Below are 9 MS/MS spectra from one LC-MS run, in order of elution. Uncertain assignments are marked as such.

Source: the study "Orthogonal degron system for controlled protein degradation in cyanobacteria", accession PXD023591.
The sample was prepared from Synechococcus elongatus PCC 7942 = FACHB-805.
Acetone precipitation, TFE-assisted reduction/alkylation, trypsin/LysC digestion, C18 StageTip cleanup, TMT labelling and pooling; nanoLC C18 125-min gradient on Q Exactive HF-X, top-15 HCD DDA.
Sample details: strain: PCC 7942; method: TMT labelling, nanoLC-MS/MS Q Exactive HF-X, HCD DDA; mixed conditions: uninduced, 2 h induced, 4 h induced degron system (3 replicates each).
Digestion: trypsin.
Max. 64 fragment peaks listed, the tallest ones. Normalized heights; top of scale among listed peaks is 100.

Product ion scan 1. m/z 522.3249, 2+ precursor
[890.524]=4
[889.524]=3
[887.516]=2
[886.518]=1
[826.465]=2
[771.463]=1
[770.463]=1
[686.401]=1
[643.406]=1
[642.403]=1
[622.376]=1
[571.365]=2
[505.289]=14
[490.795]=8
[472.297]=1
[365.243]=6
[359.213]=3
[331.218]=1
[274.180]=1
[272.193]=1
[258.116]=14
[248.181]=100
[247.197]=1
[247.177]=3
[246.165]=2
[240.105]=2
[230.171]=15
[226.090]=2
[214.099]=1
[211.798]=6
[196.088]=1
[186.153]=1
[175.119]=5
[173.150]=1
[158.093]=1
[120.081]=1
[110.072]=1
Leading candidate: [+229.1629]-EIVAQVR
ID confidence: good
Modifications: a TMT 6/10/11-plex tag on the N-terminus | Precursor mass error: +1.4 ppm
Ion assignments: y1-NH3 (158.09), y1 (175.12), cleaved tag (230.17), a1 (331.22), b1 (359.21), b2 (472.30), b3 (571.37), b4 (642.40), b5 (770.46)

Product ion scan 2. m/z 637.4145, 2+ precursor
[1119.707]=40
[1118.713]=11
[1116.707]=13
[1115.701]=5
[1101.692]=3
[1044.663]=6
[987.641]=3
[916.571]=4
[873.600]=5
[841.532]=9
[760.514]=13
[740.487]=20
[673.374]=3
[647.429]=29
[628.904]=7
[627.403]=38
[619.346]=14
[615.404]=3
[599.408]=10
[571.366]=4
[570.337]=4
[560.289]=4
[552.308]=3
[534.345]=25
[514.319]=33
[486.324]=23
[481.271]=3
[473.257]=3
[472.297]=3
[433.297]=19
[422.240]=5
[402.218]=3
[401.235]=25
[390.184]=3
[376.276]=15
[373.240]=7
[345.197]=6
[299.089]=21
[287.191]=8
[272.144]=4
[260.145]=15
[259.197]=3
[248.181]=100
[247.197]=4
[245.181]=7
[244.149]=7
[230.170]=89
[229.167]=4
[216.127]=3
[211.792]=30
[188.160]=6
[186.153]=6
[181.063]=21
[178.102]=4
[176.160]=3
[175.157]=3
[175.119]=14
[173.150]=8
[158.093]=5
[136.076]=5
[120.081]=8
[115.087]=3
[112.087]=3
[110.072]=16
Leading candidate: no peptide assigned

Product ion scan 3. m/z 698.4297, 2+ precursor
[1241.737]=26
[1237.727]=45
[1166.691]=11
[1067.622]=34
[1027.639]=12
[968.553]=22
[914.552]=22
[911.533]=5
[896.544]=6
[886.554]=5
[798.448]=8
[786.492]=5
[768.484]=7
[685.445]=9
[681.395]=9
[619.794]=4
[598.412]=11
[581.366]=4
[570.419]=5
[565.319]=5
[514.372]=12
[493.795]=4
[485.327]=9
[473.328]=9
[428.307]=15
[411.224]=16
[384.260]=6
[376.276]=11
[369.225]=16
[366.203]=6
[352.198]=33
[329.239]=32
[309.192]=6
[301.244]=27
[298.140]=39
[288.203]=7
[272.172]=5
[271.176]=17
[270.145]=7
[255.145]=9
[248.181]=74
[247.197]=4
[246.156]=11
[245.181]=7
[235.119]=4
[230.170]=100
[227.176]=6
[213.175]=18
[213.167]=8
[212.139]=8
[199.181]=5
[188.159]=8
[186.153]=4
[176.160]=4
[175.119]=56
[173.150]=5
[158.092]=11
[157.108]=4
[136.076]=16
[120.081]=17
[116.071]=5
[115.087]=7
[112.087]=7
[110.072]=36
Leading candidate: [+229.1629]-VVGLSTQLPPR
ID confidence: firm
Modifications: a TMT 6/10/11-plex tag on the N-terminus | Precursor mass error: +0.0 ppm
Ion assignments: Imm-R-NH3 (112.09), y1-H2O (157.11), y1-NH3 (158.09), y1 (175.12), cleaved tag (230.17), y2-NH3 (255.15), y2 (272.17), a1 (301.24), b1 (329.24), y3-NH3 (352.20), y3 (369.23), b2 (428.31), b3 (485.33), a4 (570.42), b4 (598.41), b5 (685.45), b6-H2O (768.48), b6 (786.49), y7 (798.45), a7 (886.55), b7-H2O (896.54), y8 (911.53), b7 (914.55), y9 (968.55), b8 (1027.64), y10 (1067.62)

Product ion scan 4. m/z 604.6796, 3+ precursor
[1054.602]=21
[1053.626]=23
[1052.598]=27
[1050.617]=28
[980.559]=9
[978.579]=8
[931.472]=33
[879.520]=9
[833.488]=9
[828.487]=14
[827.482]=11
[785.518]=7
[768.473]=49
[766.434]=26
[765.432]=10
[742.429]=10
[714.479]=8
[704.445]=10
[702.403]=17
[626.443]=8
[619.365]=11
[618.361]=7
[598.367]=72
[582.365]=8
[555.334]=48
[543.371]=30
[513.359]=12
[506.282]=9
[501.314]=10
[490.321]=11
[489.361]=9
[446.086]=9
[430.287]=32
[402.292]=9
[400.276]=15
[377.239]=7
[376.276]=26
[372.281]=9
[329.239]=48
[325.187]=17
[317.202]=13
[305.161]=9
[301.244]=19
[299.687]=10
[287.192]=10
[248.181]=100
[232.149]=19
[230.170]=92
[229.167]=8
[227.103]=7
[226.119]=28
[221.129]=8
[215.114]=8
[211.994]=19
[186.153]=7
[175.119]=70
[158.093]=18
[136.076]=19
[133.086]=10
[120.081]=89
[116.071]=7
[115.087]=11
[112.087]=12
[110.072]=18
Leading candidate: [+229.1629]-VPEFNDLGLPQVVR
ID confidence: firm
Modifications: a TMT 6/10/11-plex tag on the N-terminus | Precursor mass error: +1.4 ppm
Ion assignments: Imm-R-NH3 (112.09), Imm-F (120.08), y1-NH3 (158.09), y1 (175.12), cleaved tag (230.17), y5++ (299.69), a1 (301.24), internal PQV (325.19), b1 (329.24), y4 (501.31), b3 (555.33), y5 (598.37), b4 (702.40), y7 (768.47), b6 (931.47), y9-H2O (978.58)
Looks chimeric with: [+229.1629]-FELFIVGR, charge 2, m/z 605.36; its peaks: b2 (506.28), b3 (619.37), y6 (704.45), b4 (766.43), y7 (833.49), b5 (879.52)

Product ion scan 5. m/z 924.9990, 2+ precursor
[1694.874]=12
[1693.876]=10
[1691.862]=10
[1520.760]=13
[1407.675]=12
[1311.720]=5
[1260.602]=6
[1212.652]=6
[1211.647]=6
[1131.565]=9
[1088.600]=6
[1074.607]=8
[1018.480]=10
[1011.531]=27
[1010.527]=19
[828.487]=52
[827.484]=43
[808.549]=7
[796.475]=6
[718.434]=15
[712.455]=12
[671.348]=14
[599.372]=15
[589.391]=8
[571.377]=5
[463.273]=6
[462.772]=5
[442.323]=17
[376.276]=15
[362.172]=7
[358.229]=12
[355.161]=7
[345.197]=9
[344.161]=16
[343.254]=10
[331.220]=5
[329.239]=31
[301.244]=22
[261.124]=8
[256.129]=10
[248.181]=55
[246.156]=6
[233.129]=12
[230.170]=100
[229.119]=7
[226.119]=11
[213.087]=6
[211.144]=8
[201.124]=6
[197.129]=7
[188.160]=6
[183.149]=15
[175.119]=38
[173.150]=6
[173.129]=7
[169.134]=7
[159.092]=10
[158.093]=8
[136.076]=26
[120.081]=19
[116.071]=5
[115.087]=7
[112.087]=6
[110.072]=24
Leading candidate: [+229.1629]-VLFEIGGEVAEETAR
ID confidence: firm
Modifications: a TMT 6/10/11-plex tag on the N-terminus | Precursor mass error: +0.1 ppm
Ion assignments: Imm-R-NH3 (112.09), Imm-F (120.08), y1-NH3 (158.09), y1 (175.12), cleaved tag (230.17), y2 (246.16), a1 (301.24), b1 (329.24), b2 (442.32), b3-H2O (571.38), b3 (589.39), b4 (718.43), y10 (1018.48), b8 (1074.61), y11 (1131.57), y12 (1260.60), y13 (1407.68), y14 (1520.76)
Looks chimeric with: [+229.1629]-LAGGAIDPYTATVVSIPIEPQEAAR, charge 3, m/z 923.51; its peaks: b5 (599.37), y6 (671.35), b6 (712.46), b7 (827.48), y9 (1010.53)

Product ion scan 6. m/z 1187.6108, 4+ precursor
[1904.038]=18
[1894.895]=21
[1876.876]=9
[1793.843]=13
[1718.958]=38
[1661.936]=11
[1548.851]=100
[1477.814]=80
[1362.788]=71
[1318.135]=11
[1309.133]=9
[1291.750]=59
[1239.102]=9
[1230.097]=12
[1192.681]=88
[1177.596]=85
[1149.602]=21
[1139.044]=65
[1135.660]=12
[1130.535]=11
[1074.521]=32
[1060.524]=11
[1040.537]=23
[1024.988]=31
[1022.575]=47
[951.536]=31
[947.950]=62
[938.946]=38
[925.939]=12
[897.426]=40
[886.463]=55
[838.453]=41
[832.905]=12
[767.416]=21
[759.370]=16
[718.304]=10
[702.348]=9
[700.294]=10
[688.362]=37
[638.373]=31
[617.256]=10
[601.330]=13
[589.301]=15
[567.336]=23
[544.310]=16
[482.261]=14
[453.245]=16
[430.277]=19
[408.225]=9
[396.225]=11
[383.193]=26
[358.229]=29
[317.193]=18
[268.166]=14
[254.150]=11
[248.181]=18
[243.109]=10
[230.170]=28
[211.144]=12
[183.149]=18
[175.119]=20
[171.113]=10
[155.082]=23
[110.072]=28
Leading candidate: [+229.1629]-QWGSPTPGHPENFETPGVEVTTGPLGQGIANAVGLALAEAHLAAR
ID confidence: good
Modifications: a TMT 6/10/11-plex tag on the N-terminus | Precursor mass error: -4.5 ppm
Ion assignments: Imm-H (110.07), internal PG (155.08), internal LG (171.11), y1 (175.12), internal PL-CO (183.15), internal PL (211.14), cleaved tag (230.17), internal GQG (243.11), internal PGV (254.15), internal GPL (268.17), y3 (317.19), b1 (358.23), internal SPTP (383.19), internal PLGQ (396.23), y4 (430.28), internal PLGQG (453.25), internal PGVEV (482.26), b2 (544.31), y5 (567.34), b9++ (589.30), b3 (601.33), internal PENFE (617.26), y6 (638.37), b4 (688.36), b11++ (702.35), internal PENFET (718.30), b12++ (759.37), y7 (767.42), b13++ (832.91), y8 (838.45), b6 (886.46), b14++ (897.43), b15-H2O++ (938.95), b15++ (947.95), y9 (951.54), y10 (1022.58), b17++ (1024.99), b8 (1040.54), b18++ (1074.52), b19-NH3++ (1130.54), y11 (1135.66), b19++ (1139.04), a9 (1149.60), b9 (1177.60), y12 (1192.68), b21-H2O++ (1230.10), b21++ (1239.10), y13 (1291.75), b23-H2O++ (1309.13), b23++ (1318.14), y14 (1362.79), y31++ (1477.81), b14 (1793.84), b15-H2O (1876.88), b15 (1894.90)

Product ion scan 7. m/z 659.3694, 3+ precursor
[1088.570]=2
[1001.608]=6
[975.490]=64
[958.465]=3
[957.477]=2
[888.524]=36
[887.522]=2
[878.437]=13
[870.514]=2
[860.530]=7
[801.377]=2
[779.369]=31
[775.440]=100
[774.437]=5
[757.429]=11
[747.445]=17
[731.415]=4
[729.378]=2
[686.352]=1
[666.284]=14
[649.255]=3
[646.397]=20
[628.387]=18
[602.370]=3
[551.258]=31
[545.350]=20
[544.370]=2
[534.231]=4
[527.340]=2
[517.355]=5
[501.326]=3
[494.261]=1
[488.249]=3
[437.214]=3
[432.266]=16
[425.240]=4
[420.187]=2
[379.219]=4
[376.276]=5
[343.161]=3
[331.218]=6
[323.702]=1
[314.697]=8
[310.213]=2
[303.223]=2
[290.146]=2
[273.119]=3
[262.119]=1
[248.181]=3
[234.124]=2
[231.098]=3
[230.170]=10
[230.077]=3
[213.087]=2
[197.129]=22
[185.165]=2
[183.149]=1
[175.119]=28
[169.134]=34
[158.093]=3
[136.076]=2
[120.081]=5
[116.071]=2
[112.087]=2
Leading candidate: [+229.1629]-TTITELLPVIDNFDR
ID confidence: firm
Modifications: a TMT 6/10/11-plex tag on the N-terminus | Precursor mass error: +1.8 ppm
Ion assignments: Imm-R-NH3 (112.09), Imm-F (120.08), y1-NH3 (158.09), internal PV-CO (169.13), y1 (175.12), internal PV (197.13), internal TE-H2O (213.09), internal DN (230.08), cleaved tag (230.17), internal TE (231.10), internal NF-CO (234.12), internal NF (262.12), y2-NH3 (273.12), y2 (290.15), a1 (303.22), internal LPV (310.21), b1 (331.22), internal IDN (343.16), y3-NH3 (420.19), internal PVID (425.24), b2 (432.27), y3 (437.21), y8++ (488.25), a3 (517.36), b3-H2O (527.34), y4-NH3 (534.23), b3 (545.35), y4 (551.26), b4-H2O (628.39), b4 (646.40), y5-NH3 (649.26), y5 (666.28), internal PVIDNF (686.35), a5 (747.45), b5-H2O (757.43), b5 (775.44), y6 (779.37), a6 (860.53), b6-H2O (870.51), y7 (878.44), b6 (888.52), y8-H2O (957.48), y8-NH3 (958.47), y8 (975.49), b7 (1001.61), y9 (1088.57)

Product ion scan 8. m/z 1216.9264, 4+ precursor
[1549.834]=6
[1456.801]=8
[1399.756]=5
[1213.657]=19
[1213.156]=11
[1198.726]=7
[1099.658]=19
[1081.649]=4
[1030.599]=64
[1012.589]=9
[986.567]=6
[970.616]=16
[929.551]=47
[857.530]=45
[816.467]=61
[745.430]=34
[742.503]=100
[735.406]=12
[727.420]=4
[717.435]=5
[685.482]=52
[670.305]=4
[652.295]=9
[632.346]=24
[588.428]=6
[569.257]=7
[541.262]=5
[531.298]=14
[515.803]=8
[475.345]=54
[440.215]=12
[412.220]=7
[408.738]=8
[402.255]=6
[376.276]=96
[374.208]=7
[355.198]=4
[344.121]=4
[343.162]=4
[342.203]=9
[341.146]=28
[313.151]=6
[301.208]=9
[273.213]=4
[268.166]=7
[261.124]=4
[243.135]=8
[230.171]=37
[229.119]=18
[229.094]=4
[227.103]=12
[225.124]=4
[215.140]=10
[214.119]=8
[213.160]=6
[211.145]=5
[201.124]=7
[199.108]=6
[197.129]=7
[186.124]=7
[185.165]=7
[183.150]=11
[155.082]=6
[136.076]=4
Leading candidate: [+229.1629]-ATETLALTPENVETVLDELRPYLIADGGNVELVELDGPIVK[+229.1629]
ID confidence: good
Modifications: a TMT 6/10/11-plex tag on the N-terminus and a TMT 6/10/11-plex tag on K41 | Precursor mass error: +7.2 ppm
Ion assignments: Imm-Y (136.08), internal GP (155.08), internal PI-CO (183.15), internal VL-CO (185.17), internal NV-CO (186.12), internal TL-H2O (197.13), internal TP (199.11), internal TV (201.12), internal PI (211.15), internal VL (213.16), internal NV (214.12), internal TL (215.14), internal EL-H2O (225.12), internal PE (227.10), internal GGN (229.09), internal VE (229.12), cleaved tag (230.17), internal EL (243.14), internal PY (261.12), internal GPI (268.17), a1 (273.21), b1 (301.21), internal PEN (341.15), internal VEL (342.20), internal ENV (343.16), internal DGGN (344.12), internal PYL (374.21), y1 (376.28), b2 (402.26), internal PENV (440.22), y2 (475.35), b3 (531.30), internal PENVE (569.26), y3 (588.43), b4 (632.35), internal PENVET (670.31), y4 (685.48), a5 (717.44), b5-H2O (727.42), y5 (742.50), b5 (745.43), b6 (816.47), y6 (857.53), b7 (929.55), y7 (970.62), b8-H2O (1012.59), b8 (1030.60), y8-H2O (1081.65), y8 (1099.66), y9 (1198.73), b20++ (1213.16), b20++ iso1 (1213.66), b23++ (1399.76)

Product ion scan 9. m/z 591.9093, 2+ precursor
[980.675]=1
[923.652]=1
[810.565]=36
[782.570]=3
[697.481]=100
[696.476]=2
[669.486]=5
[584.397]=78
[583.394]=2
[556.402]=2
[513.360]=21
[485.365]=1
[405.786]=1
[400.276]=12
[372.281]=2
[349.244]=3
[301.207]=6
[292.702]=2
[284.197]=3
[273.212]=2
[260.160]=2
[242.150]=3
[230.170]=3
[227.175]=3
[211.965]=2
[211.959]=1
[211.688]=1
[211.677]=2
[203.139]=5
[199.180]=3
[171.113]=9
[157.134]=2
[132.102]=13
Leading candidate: [+229.1629]-AVLALLLGAI
ID confidence: firm
Modifications: a TMT 6/10/11-plex tag on the N-terminus | Precursor mass error: +7.6 ppm
Ion assignments: y1 (132.10), internal LG (171.11), internal LL-CO (199.18), y2 (203.14), internal LL (227.18), cleaved tag (230.17), y3-H2O (242.15), y3 (260.16), a1 (273.21), internal VLA (284.20), b1 (301.21), a2 (372.28), b2 (400.28), a3 (485.37), b3 (513.36), a4 (556.40), precursor-NH3++ (583.39), b4 (584.40), a5 (669.49), b5 (697.48), a6 (782.57), b6 (810.57), b7 (923.65), b8 (980.68)